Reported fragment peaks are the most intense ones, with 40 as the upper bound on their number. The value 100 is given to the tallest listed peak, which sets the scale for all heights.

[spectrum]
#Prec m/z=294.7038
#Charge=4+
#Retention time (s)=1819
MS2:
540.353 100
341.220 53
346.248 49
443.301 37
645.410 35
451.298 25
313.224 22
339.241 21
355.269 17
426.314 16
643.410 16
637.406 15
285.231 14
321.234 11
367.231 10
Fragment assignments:
  346.248 y3+
  443.301 y4+
  540.353 y5+
  637.406 y6+
  355.269 b3+
  313.224 int(KLA)
Best hit: IIKLAPPPKKA, 95%
Modifications: none
Chemical formula: C57H102N14O12
Precursor mass error: +5.0 ppm
Matched intensity: 54%
Bonds covered: 5 of 10
Observed mass: 1174.786 Da
Order taken from the database: I1-K3, L4-A5, K9-A11

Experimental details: The sample analysed here came from Camelus dromedarius. Sample conditions: run type: fraction series; material: supraoptic nucleus; setting: winter; extract: aqueous 2,5-dihydroxybenzoic acid extract, C18 HPLC fraction. Protease digestion: not performed. Instrument = impact HD.